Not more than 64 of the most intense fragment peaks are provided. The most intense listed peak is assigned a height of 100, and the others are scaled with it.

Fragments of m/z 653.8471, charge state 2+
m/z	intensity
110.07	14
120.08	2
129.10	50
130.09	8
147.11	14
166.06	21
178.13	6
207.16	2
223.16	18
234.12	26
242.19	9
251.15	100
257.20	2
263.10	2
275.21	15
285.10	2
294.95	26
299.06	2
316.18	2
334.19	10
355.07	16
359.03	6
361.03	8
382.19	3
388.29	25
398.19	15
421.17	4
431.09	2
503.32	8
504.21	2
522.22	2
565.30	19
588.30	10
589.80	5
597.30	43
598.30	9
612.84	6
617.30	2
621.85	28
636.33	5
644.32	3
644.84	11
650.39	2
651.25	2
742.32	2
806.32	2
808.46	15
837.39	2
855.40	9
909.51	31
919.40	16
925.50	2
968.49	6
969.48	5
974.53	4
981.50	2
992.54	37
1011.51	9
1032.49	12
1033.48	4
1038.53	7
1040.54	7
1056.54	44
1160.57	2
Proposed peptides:
1) LHM(+15.99)TGTFDLKK, probability 99%
Mods: oxidation on M3 | Error: +3.5 ppm | From protein: Serpin A12 (SERPINA12, Q8IW75) | Protein positions: 311-321 | Organism: Homo sapiens | Measured neutral mass: 1305.680 Da | Residues whose order the peaks leave open: G5-T6
Fragment matches: 110.07 immonium H | 120.08 immonium F | 129.10 y1-H2O | 130.09 y1-NH3 | 147.11 y1 | 223.16 a2 | 242.19 int LK | 251.15 b2 | 257.20 y2-H2O | 263.10 int FD | 275.21 y2 | 285.10 int HM(+15.99) | 334.19 b3-CH4SO | 388.29 y3 | 398.19 b3 | 421.17 int GTFD | 503.32 y4 | 565.30 y10-CH4SO++ | 588.30 y10-H2O++ | 597.30 y10++ | 621.85 precursor-CH4SO++ | 644.84 precursor-H2O++ | 650.39 y5 | 808.46 y7 | 855.40 b8-CH4SO | 909.51 y8 | 919.40 b8 | 968.49 b9-CH4SO | 992.54 y9-CH4SO | 1032.49 b9 | 1038.53 y9-H2O | 1056.54 y9 | 1160.57 b10

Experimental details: Organism: Homo sapiens. Cleaved with trypsin. Fragmentation mode: HCD.